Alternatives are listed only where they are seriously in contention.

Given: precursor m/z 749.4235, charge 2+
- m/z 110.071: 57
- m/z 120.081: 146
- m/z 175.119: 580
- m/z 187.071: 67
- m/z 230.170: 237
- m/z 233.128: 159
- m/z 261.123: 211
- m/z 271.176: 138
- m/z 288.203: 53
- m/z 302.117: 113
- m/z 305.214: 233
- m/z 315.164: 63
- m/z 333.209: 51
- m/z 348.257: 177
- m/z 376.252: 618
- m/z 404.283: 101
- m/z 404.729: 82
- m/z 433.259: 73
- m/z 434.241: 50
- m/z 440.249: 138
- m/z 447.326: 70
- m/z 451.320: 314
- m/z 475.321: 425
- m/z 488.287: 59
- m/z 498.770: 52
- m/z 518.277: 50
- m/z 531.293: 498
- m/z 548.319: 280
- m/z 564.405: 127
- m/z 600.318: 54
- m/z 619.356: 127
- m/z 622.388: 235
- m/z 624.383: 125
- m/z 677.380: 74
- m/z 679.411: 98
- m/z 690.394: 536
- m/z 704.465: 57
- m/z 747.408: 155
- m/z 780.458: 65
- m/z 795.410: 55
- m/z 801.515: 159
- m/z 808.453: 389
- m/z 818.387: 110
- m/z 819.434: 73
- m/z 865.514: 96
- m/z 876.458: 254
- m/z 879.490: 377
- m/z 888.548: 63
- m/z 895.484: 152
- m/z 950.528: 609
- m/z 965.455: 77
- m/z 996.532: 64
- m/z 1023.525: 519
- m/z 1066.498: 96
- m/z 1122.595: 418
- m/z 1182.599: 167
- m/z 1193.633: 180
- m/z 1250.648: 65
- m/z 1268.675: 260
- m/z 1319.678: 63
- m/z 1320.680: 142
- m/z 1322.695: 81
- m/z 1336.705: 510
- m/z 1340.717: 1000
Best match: [TMTpro]-AVFGEAAPYLR [almost certain]
Modifications: a TMTpro tag on the N-terminus; Molecular formula: C64[13C]7H109N15[15N]2O18; Backbone bonds with an ion: 9 of 10; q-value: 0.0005; Observed mass: 1496.832 Da; Stretches of unproven order: P8-Y9
Matched peaks:
175.119	y1
288.203	y2
548.319	y4
619.356	y5
690.394	y6
819.434	y7
876.458	y8
1023.525	y9
1122.595	y10
376.252	b1
475.321	b2
622.388	b3
679.411	b4
808.453	b5
879.490	b6
950.528	b7
271.176	y2-17
433.259	y3-18
434.241	y3-17
531.293	y4-17
348.257	a1
447.326	a2
780.458	a5
187.071	internal-GE
233.128	internal-PY-28
261.123	internal-PY
120.081	immonium F
305.214	intact tag

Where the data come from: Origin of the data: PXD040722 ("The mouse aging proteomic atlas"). The sample was sourced from Mus musculus. Sample conditions: strain: C57BL/6J; genotype: wild type; mixed in run: ages 6, 15, 24 and 30 months. Digestion was done with trypsin. The experiment used Orbitrap Fusion Lumos as its mass spectrometer.